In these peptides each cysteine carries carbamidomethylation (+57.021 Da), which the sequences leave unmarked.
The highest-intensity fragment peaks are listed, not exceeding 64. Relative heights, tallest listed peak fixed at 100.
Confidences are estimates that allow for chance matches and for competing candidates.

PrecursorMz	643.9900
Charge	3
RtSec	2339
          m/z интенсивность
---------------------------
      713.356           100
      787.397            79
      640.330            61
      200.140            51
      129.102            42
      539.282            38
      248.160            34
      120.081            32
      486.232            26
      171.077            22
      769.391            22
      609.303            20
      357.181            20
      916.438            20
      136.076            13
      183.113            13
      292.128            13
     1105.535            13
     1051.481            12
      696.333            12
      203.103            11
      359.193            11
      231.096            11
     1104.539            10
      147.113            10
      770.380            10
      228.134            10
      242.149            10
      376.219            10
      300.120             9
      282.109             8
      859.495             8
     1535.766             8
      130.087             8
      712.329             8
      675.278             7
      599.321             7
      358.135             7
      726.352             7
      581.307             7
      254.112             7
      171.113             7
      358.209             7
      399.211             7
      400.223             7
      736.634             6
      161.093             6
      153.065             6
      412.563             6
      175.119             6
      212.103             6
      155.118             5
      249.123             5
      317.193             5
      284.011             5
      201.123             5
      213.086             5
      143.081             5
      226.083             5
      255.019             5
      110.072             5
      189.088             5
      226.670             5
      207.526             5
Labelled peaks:
- 147.113: y(1) +K
- 248.160: y(2) +T
- 376.219: y(3) +Q
- 539.282: y(4) +Y
- 640.330: y(5) +T
- 787.397: y(6) +F
- 916.438: y(7) +E
- 609.303: y(10) 2+ +IST
- 228.134: b(2) +NL
- 713.356: b(6)
- 357.181: b(6) 2+
- 129.102: y(1)-H2O
- 130.087: y(1)-NH3
- 358.209: y(3)-H2O
- 359.193: y(3)-NH3
- 769.391: y(6)-H2O
- 581.307: b(5)-NH3
- 200.140: a(2)
- 161.093: internal ST-CO
- 171.077: internal ST-H2O
- 183.113: internal IS-H2O
- 189.088: internal ST
- 201.123: internal IS
- 203.103: internal TE-CO
- 213.086: internal TE-H2O
- 231.096: internal TE
- 249.123: internal FT
- 292.128: internal YQ
- 358.135: internal QND
- 486.232: internal KQND
- 120.081: imm. F
- 136.076: imm. Y
Call: NLKQNDISTEFTYQTK (very strong)
Modifications: none; Formula: C84H132N22O30; Intensity explained: 76%; Residues the ladder does not order: N1-L2, K3-D6, I7-T9

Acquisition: Species sampled: Homo sapiens. MS/MS fragmentation: HCD.